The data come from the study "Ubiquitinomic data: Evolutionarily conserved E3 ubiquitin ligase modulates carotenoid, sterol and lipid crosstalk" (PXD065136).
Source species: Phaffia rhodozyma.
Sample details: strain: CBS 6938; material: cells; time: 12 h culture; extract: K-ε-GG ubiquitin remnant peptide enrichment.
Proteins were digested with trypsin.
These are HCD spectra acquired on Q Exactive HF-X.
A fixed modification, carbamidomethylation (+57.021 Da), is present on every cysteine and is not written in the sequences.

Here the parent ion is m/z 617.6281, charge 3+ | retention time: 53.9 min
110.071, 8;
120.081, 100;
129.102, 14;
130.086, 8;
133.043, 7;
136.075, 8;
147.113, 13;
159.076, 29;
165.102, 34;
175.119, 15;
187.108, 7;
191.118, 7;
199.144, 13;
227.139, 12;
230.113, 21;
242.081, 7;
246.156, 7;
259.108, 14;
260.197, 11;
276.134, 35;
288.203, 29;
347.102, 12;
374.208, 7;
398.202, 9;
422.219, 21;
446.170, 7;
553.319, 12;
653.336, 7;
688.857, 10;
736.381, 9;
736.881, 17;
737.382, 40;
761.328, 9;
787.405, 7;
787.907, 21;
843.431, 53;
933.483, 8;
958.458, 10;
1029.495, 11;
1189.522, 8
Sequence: TGAFSVVCADPEEK(gg)AR
Match confidence: confident
Calculated monoisotopic mass: 1849.8629 Da | Precursor error: -0.2 ppm | Intensity explained: 52% | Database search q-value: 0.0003 | Protein match: aspartate transaminase (A0A0F7SQP0) | Location: 280-295
Assigned peaks: 120.081 is Imm-F, 133.043 is Imm-C(cam), 159.076 is b2, 175.119 is y1, 187.108 is internal-SV, 199.144 is internal-VV, 230.113 is b3, 246.156 is y2, 276.134 is internal-GAF, 347.102 is internal-CAD, 422.219 is y6^2, 446.170 is internal-VCAD, 843.431 is y6, 958.458 is y7, 1029.495 is y8, 1189.522 is y9